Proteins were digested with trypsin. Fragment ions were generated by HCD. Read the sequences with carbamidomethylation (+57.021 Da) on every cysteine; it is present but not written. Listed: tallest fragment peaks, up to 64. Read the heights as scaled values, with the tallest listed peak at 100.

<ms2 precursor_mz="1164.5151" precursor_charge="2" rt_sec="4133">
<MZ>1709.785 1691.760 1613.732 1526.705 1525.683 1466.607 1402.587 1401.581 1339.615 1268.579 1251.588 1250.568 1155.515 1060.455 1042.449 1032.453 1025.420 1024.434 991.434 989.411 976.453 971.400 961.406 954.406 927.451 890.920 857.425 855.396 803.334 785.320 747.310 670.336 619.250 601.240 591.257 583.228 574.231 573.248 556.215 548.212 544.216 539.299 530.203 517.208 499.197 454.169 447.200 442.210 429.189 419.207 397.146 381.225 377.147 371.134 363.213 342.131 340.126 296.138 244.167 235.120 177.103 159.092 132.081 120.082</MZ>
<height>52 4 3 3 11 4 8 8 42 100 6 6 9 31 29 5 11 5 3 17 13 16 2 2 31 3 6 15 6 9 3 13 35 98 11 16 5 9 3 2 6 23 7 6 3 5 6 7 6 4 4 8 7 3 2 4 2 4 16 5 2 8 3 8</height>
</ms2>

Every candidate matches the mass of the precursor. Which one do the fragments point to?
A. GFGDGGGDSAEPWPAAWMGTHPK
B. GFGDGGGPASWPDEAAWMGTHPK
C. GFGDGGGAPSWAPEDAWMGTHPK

C, i.e. GFGDGGGAPSWAPEDAWMGTHPK.

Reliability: 0.99
Matched peaks: 120.082 immonium F, 159.092 immonium W, 177.103 a2, 235.120 HP internal, 244.167 y2, 296.138 GTH internal, 342.131 PED internal, 363.213 y3-H2O, 377.147 b4, 381.225 y3, 442.210 APSW internal, 530.203 b7-H2O, 539.299 y5, 548.212 b7, 591.257 a8, 601.240 b8-H2O, 619.250 b8, 670.336 y6, 785.320 b10-H2O, 803.334 b10, 855.396 y15^2, 890.920 y16^2, 927.451 y8, 971.400 b11-H2O, 976.453 y19^2, 989.411 b11, 1032.453 a12, 1042.449 b12-H2O, 1060.455 b12, 1155.515 prec-H2O^2, 1250.568 y11-H2O, 1268.579 y11, 1339.615 y12, 1401.581 b15, 1402.587 b15 M+1, 1525.683 y13, 1691.760 y15-H2O, 1709.785 y15